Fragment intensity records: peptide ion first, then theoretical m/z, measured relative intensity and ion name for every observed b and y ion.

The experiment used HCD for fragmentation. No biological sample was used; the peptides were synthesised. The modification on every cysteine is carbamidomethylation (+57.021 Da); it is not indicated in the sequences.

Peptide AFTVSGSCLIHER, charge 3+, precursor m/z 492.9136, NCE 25
1157.573 | 0.5 = y10
1058.505 | 21.4 = y9
971.473 | 5.5 = y8
914.451 | 2.9 = y7
827.419 | 4.9 = y6
703.348 | 2.4 = y12++
667.389 | 4.6 = y5
629.814 | 78.3 = y11++
579.290 | 37.5 = y10++
554.305 | 11.0 = y4
529.756 | 100.0 = y9++
486.240 | 21.6 = y8++
457.729 | 4.3 = y7++
441.220 | 20.1 = y3
419.229 | 0.8 = b4
414.213 | 26.8 = y6++
334.198 | 1.0 = y5++
320.160 | 9.7 = b3
304.162 | 4.7 = y2
277.656 | 1.3 = y4++
221.114 | 1.2 = y3++
219.113 | 21.1 = b2
175.119 | 3.7 = y1

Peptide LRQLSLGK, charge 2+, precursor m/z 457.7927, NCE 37
801.494 | 2.6 = y7
768.473 | 34.8 = b7
711.451 | 28.3 = b6
645.393 | 3.1 = y6
598.367 | 97.4 = b5
517.334 | 3.0 = y5
511.335 | 24.2 = b4
404.250 | 11.3 = y4
401.251 | 2.0 = y7++
398.251 | 25.5 = b3
356.229 | 1.2 = b6++
317.218 | 15.7 = y3
299.687 | 14.0 = b5++
270.192 | 21.8 = b2
259.171 | 0.5 = y5++
256.171 | 1.5 = b4++
204.134 | 100.0 = y2
147.113 | 52.1 = y1

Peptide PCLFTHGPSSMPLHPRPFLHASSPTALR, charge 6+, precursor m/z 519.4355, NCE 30
802.442 | 9.1 = y8
775.434 | 22.1 = y14++
756.350 | 6.0 = b6
731.405 | 24.1 = y7
725.033 | 38.8 = b19+++
687.338 | 17.9 = b18+++
644.373 | 22.9 = y6
608.268 | 5.0 = b11++
562.978 | 10.4 = y15+++
557.341 | 72.5 = y5
542.748 | 25.3 = b10++
518.243 | 4.6 = b4
460.288 | 100.0 = y4
407.189 | 22.3 = b7++
378.679 | 23.6 = b6++
371.175 | 15.0 = b3
359.240 | 93.1 = y3
288.203 | 33.2 = y2
279.174 | 68.7 = y5++
258.091 | 38.5 = b2
175.119 | 45.2 = y1

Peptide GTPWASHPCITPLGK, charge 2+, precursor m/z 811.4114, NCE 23
1475.710 | 1.9 = b14
1418.688 | 4.2 = b13
1208.552 | 13.9 = b11
1180.614 | 7.1 = y11
1109.577 | 13.9 = y10
1107.504 | 5.6 = b10
1022.545 | 8.7 = y9
885.486 | 33.4 = y8
782.901 | 3.7 = y14++
737.337 | 20.0 = b7
732.377 | 100.0 = y13++
709.848 | 1.5 = b13++
600.278 | 3.6 = b6
590.811 | 1.9 = y11++
515.319 | 6.9 = y5
513.246 | 4.8 = b5
442.208 | 3.3 = b4
414.271 | 22.3 = y4
204.134 | 9.7 = y2
147.113 | 1.6 = y1

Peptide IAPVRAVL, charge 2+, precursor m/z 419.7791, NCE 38
725.467 | 21.7 = y7
707.456 | 0.9 = b7
654.430 | 100.0 = y6
557.377 | 56.1 = y5
537.351 | 1.3 = b5
458.309 | 22.3 = y4
354.232 | 2.2 = b7++
327.719 | 15.4 = y6++
231.170 | 1.7 = y2
185.128 | 15.2 = b2
132.102 | 15.9 = y1

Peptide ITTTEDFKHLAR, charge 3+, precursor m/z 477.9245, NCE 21
1015.532 | 0.4 = y8
771.462 | 0.7 = y6
661.304 | 0.6 = b6
659.841 | 60.7 = y11++
609.317 | 100.0 = y10++
593.809 | 1.6 = b10++
558.793 | 9.4 = y9++
546.277 | 47.9 = b5
537.267 | 0.7 = b9++
508.270 | 3.8 = y8++
496.299 | 3.2 = y4
443.748 | 0.7 = y7++
386.235 | 5.7 = y6++
359.240 | 0.6 = y3
248.653 | 1.3 = y4++
215.139 | 17.7 = b2
175.119 | 0.5 = y1

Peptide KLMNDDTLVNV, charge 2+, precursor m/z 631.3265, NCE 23
1144.567 | 11.5 = b10
1030.524 | 100.0 = b9
931.455 | 75.2 = b8
818.371 | 15.4 = b7
572.787 | 6.6 = b10++
515.766 | 12.3 = b9++
466.231 | 7.2 = b8++
331.198 | 13.2 = y3
232.129 | 78.5 = y2
118.086 | 7.6 = y1

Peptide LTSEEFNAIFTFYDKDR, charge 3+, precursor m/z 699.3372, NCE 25
1665.791 | 0.1 = y13
1536.748 | 0.2 = y12
1389.680 | 0.9 = y11
1275.637 | 1.4 = y10
1204.600 | 2.6 = y9
1091.516 | 9.5 = y8
1005.489 | 0.6 = b9
991.960 | 24.4 = y16++
961.446 | 0.1 = b16++
944.447 | 5.5 = y7
941.436 | 100.0 = y15++
897.920 | 15.4 = y14++
892.405 | 1.2 = b8
843.400 | 3.1 = y6
833.399 | 22.8 = y13++
821.368 | 0.4 = b7
768.878 | 20.6 = y12++
707.325 | 0.4 = b6
696.331 | 5.5 = y5
695.344 | 9.8 = y11++
638.322 | 3.4 = y10++
602.803 | 2.8 = y9++
560.256 | 1.4 = b5
546.261 | 3.5 = y8++
533.268 | 1.9 = y4
472.727 | 1.7 = y7++
431.214 | 1.6 = b4
422.203 | 0.6 = y6++
418.241 | 3.3 = y3
348.669 | 0.6 = y5++
302.171 | 0.5 = b3
290.146 | 1.0 = y2
267.138 | 0.1 = y4++
215.139 | 34.1 = b2
209.624 | 0.6 = y3++
175.119 | 3.6 = y1

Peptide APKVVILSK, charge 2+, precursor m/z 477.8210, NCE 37
883.598 | 4.8 = y8
808.529 | 1.3 = b8
786.545 | 47.5 = y7
721.497 | 6.8 = b7
658.450 | 81.1 = y6
608.413 | 29.4 = b6
559.381 | 51.0 = y5
495.329 | 24.7 = b5
460.313 | 39.8 = y4
442.302 | 67.4 = y8++
396.261 | 27.0 = b4
393.776 | 19.2 = y7++
347.229 | 58.1 = y3
304.710 | 0.5 = b6++
297.192 | 18.2 = b3
248.168 | 0.4 = b5++
234.145 | 100.0 = y2
169.097 | 35.2 = b2
147.113 | 52.1 = y1

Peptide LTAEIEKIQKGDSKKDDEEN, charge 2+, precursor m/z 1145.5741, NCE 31
1762.845 | 8.7 = y15
1541.853 | 17.4 = b14
1505.708 | 22.4 = y13
1392.624 | 15.4 = y12
1326.726 | 44.0 = b12
1264.565 | 37.7 = y11
1154.678 | 29.4 = b10
1089.032 | 37.8 = y19++
1079.547 | 100.0 = b19++
1038.508 | 17.8 = y18++
1026.583 | 42.6 = b9
1015.026 | 48.6 = b18++
1002.990 | 19.2 = y17++
964.422 | 78.3 = y8
950.505 | 88.5 = b17++
938.468 | 15.4 = y16++
898.524 | 85.7 = b8
892.991 | 49.0 = b16++
881.926 | 9.5 = y15++
877.390 | 10.2 = y7
835.478 | 46.6 = b15++
817.405 | 16.0 = y14++
785.440 | 32.0 = b7
771.430 | 10.1 = b14++
749.295 | 48.7 = y6
657.345 | 29.6 = b6
528.303 | 31.8 = b5
415.219 | 94.2 = b4
286.176 | 8.2 = b3
215.139 | 12.9 = b2